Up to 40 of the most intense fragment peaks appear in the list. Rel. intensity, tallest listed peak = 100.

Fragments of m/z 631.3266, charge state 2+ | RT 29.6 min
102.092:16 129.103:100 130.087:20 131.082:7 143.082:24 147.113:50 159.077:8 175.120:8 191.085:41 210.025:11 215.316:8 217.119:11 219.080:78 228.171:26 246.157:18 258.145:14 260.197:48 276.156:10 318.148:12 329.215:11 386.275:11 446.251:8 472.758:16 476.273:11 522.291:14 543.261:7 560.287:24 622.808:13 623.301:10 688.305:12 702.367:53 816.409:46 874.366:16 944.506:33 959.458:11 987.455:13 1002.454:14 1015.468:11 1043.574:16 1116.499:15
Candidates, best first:
- SMVKNPETN[+0.9840]LK	secure
PTMs: deamidation on N9 | Formula: C53H92N14O19S | Theoretical neutral mass: 1260.6384 Da | Bond coverage: 7 of 10 | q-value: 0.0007 | Residues whose order the peaks leave open: S1-M2, P6-E7, T8-N9
Assigned peaks:
y1-H2O 129.103
y1-NH3 130.087
y1 147.113
a2 191.085
b2 219.080
int(VK) 228.171
y2 260.197
b3 318.148
y8++ 472.758
y4 476.273
y9++ 522.291
b5-NH3 543.261
b5 560.287
precursor-NH3++ 622.808
y6 702.367
y7 816.409
y8 944.506
b9 1002.454
y9 1043.574

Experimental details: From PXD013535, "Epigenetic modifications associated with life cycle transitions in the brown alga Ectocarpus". organism=Ectocarpus siliculosus. Histones acid-extracted from isolated nuclei, TCA-precipitated, separated on 14% SDS-PAGE; bands excised and digested with trypsin/LysC (or chymotrypsin, ArgC, elastase); nanoLC-MS/MS on Q Exactive HF-X or TripleTOF 6600, Mascot search. Experimental condition: strain: Ec32; material: histones from isolated nuclei; extract: acid-extracted histones, SDS-PAGE gel band, protease digest. For digestion, trypsin was used. The instrument in this experiment was Q Exactive HF-X; ions were fragmented by HCD.